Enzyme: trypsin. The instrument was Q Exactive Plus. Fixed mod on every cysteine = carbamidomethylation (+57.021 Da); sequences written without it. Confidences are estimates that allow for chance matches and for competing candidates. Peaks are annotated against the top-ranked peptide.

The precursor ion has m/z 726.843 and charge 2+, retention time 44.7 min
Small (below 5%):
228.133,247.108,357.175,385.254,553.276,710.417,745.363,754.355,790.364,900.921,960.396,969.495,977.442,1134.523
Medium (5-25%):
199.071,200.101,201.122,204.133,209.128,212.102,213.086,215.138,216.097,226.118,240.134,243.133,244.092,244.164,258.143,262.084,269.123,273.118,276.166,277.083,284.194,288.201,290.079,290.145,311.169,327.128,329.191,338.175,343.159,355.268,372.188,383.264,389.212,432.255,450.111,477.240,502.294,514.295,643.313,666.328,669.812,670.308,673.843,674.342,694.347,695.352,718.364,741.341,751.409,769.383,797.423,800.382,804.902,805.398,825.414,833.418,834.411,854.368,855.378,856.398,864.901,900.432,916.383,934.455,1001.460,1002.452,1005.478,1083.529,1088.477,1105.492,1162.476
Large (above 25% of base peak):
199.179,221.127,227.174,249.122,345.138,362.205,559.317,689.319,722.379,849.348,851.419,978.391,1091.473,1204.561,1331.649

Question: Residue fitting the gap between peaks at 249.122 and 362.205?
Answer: The gap is 113.083, which matches leucine or isoleucine (L/I), residue mass 113.084.

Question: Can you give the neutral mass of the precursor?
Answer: Taking the proton mass 1.00728 off the m/z and then multiplying by 2 gives 1451.671 Da.

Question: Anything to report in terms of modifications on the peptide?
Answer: No.

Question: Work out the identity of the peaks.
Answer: [(477.240, "y_4"), (689.319, "y_6 +PD"), (849.348, "y_7 +C"), (978.391, "y_8 +E"), (1091.473, "y_9 +L"), (1204.561, "y_10 +L"), (249.122, "b_2 +TF"), (362.205, "b_3 +L"), (221.127, "a_2")]

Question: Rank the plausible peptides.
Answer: TFLLECPDQSSR - 99%

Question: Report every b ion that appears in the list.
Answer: b2 and b3.

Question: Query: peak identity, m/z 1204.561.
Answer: m/z 1204.561 = y_10; the last 10 residues (LLECPDQSSR), charge 1+.

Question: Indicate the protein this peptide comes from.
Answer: USP domain-containing protein (PTTT1_LOCUS12765, A0A8J9T909), residues 612 to 623.